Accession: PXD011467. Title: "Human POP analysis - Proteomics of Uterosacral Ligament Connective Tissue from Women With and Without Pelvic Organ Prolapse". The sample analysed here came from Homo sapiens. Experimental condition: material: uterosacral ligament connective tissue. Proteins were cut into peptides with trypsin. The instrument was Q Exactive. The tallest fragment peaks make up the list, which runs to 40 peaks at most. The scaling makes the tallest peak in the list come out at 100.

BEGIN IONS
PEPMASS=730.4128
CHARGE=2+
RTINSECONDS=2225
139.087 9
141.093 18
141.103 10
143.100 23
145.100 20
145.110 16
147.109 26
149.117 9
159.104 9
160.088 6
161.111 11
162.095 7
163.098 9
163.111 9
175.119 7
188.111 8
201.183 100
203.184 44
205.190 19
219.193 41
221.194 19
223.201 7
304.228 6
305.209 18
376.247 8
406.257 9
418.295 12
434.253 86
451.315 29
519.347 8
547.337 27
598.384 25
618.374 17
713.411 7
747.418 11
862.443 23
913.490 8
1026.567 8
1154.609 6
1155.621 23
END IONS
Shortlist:
#1 (itraq8)-EIAQ(deam)DFK(itraq8), probability 0.99
Modifications: an iTRAQ 8-plex tag on the N-terminus, deamidation on Q4 and an iTRAQ 8-plex tag on K7
Monoisotopic mass: 1458.8180 Da
Precursor mass error: -4.7 ppm
Precursor neutral mass: 1458.811 Da
Peak identities:
whole tag 305.209
a1 406.257
b1 434.253
y1 451.315
a2 519.347
b2 547.337
y2 598.384
b3 618.374
y3 713.411
b4 747.418
b5 862.443
y5 913.490
y6 1026.567